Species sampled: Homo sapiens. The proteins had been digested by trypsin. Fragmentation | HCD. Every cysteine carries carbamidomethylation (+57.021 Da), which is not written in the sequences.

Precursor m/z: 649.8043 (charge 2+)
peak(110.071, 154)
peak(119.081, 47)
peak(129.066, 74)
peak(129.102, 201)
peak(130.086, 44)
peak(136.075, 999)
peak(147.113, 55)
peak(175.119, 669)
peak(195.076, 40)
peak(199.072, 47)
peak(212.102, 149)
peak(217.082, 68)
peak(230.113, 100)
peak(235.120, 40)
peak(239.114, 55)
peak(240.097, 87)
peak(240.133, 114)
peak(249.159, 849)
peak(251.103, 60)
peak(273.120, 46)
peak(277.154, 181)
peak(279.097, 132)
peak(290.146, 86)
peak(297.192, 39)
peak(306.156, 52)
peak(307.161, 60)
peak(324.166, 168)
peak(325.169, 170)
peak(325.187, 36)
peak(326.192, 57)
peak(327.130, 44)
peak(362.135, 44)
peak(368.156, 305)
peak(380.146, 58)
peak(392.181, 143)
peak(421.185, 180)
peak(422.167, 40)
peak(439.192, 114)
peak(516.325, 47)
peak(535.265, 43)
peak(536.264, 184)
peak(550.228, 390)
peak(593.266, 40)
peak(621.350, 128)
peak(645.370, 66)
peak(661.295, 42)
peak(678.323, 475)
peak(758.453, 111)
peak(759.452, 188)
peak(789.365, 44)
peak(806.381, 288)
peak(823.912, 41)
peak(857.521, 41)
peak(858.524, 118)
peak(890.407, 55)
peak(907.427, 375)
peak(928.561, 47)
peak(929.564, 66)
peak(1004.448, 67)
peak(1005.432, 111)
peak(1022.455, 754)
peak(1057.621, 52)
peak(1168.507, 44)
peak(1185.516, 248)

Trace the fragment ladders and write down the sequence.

A neutral mass of 1297.594 Da follows from the precursor at m/z 649.8043 with charge 2+.

Reading from the C-terminal end, the y series starts at water plus a proton (19.018):
y1 175.119: +156.101 = R
y2 290.146: +115.027 = D
y3 421.185: +131.039 = M
y4 550.228: +129.043 = E
y5 678.323: +128.095 = K
y6 806.381: +128.058 = Q
y7 907.427: +101.046 = T
y8 1022.455: +115.028 = D
y9 1185.516: +163.061 = Y
Last y -> MH+ (whole peptide): 113.09 = L/I

b ions in order from the N-terminus, measured from a proton (1.007):
b2 277.154: +276.147 = maybe L/I + Y; order not shown
b3 392.181: +115.027 = D

The match is IYDTQKEMDR (calculated mass 1297.597 Da). The ladders do not distinguish L from I.

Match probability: 99%
Marked peaks: 136.075: Imm-Y | 175.119: y1 | 199.072: DT-18 internal | 212.102: TQ-18 internal | 217.082: DT internal | 230.113: TQ internal | 249.159: a2 | 251.103: YD-28 internal | 273.120: y2-17 | 277.154: b2 | 279.097: YD internal | 290.146: y2 | 362.135: YDT-18 internal | 380.146: YDT internal | 392.181: b3 | 421.185: y3 | 550.228: y4 | 593.266: y9(2+) | 661.295: y5-17 | 678.323: y5 | 806.381: y6 | 890.407: y7-17 | 907.427: y7 | 1004.448: y8-18 | 1005.432: y8-17 | 1022.455: y8 | 1185.516: y9